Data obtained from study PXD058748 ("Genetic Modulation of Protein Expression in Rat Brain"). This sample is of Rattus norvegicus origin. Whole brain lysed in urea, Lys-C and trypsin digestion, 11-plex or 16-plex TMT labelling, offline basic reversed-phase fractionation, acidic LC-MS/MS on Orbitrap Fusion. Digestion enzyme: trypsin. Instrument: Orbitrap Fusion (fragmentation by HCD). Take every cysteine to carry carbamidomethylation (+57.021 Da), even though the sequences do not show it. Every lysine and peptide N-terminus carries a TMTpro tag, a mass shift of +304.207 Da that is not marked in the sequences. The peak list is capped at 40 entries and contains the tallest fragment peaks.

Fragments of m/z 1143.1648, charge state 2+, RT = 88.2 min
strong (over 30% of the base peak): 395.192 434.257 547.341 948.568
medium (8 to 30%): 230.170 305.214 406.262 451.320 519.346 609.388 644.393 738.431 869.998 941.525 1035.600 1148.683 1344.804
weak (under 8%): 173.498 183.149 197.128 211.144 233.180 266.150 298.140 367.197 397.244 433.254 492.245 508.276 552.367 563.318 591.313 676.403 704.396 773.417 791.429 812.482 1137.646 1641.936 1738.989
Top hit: ELPPAEPVLSPLEGTK (prob. 99%)
Calculated monoisotopic mass: 2284.3175 Da
Matched intensity: 89%
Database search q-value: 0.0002
Protein match: Polymerase delta-interacting protein 3 (Poldip3, A6HT84)
Position in protein: 266-281
Peak identities: 183.15 [internal LP-CO] | 197.13 [internal PV] | 211.14 [internal LP] | 266.15 [internal PPA] | 298.14 [internal PAE] | 305.21 [cleaved tag] | 395.19 [internal PPAE] | 397.24 [internal PVLS] | 406.26 [a1+] | 434.26 [b1+] | 451.32 [y1+] | 492.25 [internal PPAEP] | 519.35 [a2+] | 547.34 [b2+] | 552.37 [y2+] | 591.31 [internal PPAEPV] | 609.39 [y3+] | 644.39 [b3+] | 738.43 [y4+] | 812.48 [b5+] | 870.00 [y14++] | 941.53 [b6+] | 948.57 [y6+] | 1035.60 [y7+] | 1137.65 [b8+] | 1148.68 [y8+] | 1344.80 [y10+] | 1641.94 [y13+] | 1738.99 [y14+]